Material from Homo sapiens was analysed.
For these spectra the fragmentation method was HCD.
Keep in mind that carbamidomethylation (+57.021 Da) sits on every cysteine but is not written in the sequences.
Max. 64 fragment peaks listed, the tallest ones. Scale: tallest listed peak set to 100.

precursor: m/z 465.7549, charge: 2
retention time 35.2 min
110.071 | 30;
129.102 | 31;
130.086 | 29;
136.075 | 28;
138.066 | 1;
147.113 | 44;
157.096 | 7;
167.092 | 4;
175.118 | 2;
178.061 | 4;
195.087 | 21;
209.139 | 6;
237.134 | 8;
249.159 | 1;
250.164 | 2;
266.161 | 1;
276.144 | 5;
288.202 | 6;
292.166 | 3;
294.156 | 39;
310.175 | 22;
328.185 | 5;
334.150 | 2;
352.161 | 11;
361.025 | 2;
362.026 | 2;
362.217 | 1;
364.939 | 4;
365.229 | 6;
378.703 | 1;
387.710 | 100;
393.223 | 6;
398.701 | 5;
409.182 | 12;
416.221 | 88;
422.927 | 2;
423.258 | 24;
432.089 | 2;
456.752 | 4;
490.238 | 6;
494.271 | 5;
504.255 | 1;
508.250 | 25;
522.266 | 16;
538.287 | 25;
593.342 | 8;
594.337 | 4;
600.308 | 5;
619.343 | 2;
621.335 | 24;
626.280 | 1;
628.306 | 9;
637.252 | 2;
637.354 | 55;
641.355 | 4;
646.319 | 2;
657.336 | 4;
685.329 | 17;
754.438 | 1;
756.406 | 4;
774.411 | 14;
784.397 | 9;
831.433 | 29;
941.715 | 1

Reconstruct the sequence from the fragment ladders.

Precursor m/z 465.7549, charge 2+, neutral mass 929.495 Da.

y fragments, read from the C-terminus, starting with one water and one proton (19.018):
y1 147.113: +128.095 = K
y2 310.175: +163.062 = Y
y3 423.258: +113.083 = L/I
y4 538.287: +115.029 = D
y5 637.354: +99.067 = V
y6 774.411: +137.057 = H
y7 831.433: +57.022 = G
Subtracting the last y ion from MH+: 99.07 = V

b series read N-terminus first; origin at a proton (1.007):
b 157.096: +156.089 = maybe R, or G + V; order not shown
b 294.156: +137.060 = H
b 393.223: +99.067 = V
b 508.250: +115.027 = D
b 621.335: +113.085 = L/I
b 784.397: +163.062 = Y
Between the last b ion and the whole peptide (MH+ - H2O): 128.09 = K

With a calculated mass of 929.497 Da, VGHVDLYK is the matched peptide. The mass differences alone cannot distinguish L from I.

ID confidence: 99%
Peaks accounted for: y1 at 147.113, y2 at 310.175, y3 at 423.258, y4 at 538.287, y5 at 637.354, y6 at 774.411, y6++ at 387.710, y7 at 831.433, y7++ at 416.221, b2 at 157.096, b3 at 294.156, b4 at 393.223, b5 at 508.250, b6 at 621.335, b7 at 784.397, y1-NH3 at 130.086, y2-H2O at 292.166, y5-H2O at 619.343, y6-H2O at 756.406, y6-H2O++ at 378.703, b3-H2O at 276.144, b5-H2O at 490.238, a2 at 129.102, a3 at 266.161, a4 at 365.229, a6 at 593.342, prec-H2O++ at 456.752, int(GH-CO) at 167.092, int(GH) at 195.087, int(HV-CO) at 209.139, int(HV) at 237.134, int(VDL) at 328.185, int(HVD) at 352.161, int(GHVD) at 409.182, imm. H at 110.071, imm. Y at 136.075